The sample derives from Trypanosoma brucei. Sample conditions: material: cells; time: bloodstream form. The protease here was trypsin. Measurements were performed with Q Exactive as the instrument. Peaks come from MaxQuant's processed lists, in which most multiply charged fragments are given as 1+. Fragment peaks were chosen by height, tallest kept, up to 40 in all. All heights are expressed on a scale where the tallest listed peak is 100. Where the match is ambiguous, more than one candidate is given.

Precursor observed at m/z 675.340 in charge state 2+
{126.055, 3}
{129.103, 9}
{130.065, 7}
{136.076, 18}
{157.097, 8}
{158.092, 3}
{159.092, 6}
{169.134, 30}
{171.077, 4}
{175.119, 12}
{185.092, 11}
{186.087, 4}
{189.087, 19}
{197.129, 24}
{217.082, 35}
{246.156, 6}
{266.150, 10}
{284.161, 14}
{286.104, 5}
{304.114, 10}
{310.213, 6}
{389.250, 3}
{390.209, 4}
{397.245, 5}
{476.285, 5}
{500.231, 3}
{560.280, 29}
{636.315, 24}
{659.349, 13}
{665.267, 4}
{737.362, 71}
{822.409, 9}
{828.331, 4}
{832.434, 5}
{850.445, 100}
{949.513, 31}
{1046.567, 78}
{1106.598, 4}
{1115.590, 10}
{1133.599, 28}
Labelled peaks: 175.119 -> y1 +R | 389.250 -> y3 +TL | 476.285 -> y4 +S | 636.315 -> y5 +C(+57.02) | 737.362 -> y6 +T | 850.445 -> y7 +L | 949.513 -> y8 +V | 1046.567 -> y9 +P | 1133.599 -> y10 +S | 217.082 -> b2 +SE | 304.114 -> b3 +S | 500.231 -> b5 +PV | 158.092 -> y1-17 | 832.434 -> y7-18 | 1115.590 -> y10-18 | 286.104 -> b3-18 | 189.087 -> a2 | 157.097 -> internal SP-28 | 169.134 -> internal PV-28 | 185.092 -> internal SP | 197.129 -> internal PV | 266.150 -> internal SPV-18 | 284.161 -> internal SPV | 310.213 -> internal PVL | 397.245 -> internal SPVL
Candidate: SESPVLTC(+57.02)STLR
Probability correct: 0.99
Modified residues: carbamidomethylation on C8
Molecular formula: C55H96N16O21S
Bond coverage: 9 of 11
Source protein: Heat shock protein, putative (Tb10.389.0880, Q388X2)
Precursor neutral mass: 1348.665 Da
Order not fixed by the main ion series: S1-E2, T10-L11